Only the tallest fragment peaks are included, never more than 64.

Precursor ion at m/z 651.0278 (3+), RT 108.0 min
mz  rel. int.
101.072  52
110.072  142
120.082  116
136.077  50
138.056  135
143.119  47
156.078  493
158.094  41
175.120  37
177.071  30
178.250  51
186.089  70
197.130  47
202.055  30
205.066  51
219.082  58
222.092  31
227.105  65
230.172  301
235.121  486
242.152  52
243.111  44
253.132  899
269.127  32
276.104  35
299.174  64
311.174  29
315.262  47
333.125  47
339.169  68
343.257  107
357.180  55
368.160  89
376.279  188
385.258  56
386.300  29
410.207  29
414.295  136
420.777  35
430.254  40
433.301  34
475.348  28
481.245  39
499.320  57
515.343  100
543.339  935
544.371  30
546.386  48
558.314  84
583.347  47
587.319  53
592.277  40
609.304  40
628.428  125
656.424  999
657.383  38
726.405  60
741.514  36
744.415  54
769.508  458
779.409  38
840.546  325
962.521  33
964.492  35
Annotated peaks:
ion	m/z
y1 +H	156.078
y2 +P	253.132
y3 +D	368.160
y4 +I	481.245
y5 +Q	609.304
y7 +GI	779.409
y9 +GQ	964.492
b1 +[TMT6plex]-L	343.257
b2 +A	414.295
b3 +E	543.339
b4 +I	656.424
b5 +I	769.508
b6 +A	840.546
y2-18	235.121
y5-17	592.277
a1	315.262
a2	386.300
a3	515.343
a4	628.428
a5	741.514
int GQ-28	158.094
int M[Oxidation]G-28	177.071
int GQ	186.089
int M[Oxidation]G	205.066
int AM[Oxidation]	219.082
int IQ	242.152
int GQG	243.111
int AM[Oxidation]G	276.104
int QGI	299.174
int M[Oxidation]GQ	333.125
int QID	357.180
immonium Q	101.072
immonium H	110.072
cleaved tag	230.172
Possible sequences:
* [TMT6plex]-LAEIIAM[Oxidation]GQGIQIDPH [0.99]
Chemical formula: C83[13C]4H144N21[15N]O26S; Calculated mass: 1950.0447 Da; Precursor mass error: +8.6 ppm; Protein: Alpha-1,4 glucan phosphorylase (Dhaf_3199, B8G1G6); Residues: 522-537; Taxon: Desulfitobacterium hafniense; Stretches of unproven order: G8-Q9, G10-I11

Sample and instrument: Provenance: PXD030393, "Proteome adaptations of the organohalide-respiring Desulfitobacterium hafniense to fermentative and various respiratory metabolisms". Sampled organism(s): Desulfitobacterium hafniense DCB-2. Sample conditions: strain: DCB-2; material: cells; extract: OFF-Gel peptide fraction; fraction: 01. Cleaved with trypsin. Setup: Orbitrap Fusion Lumos, HCD.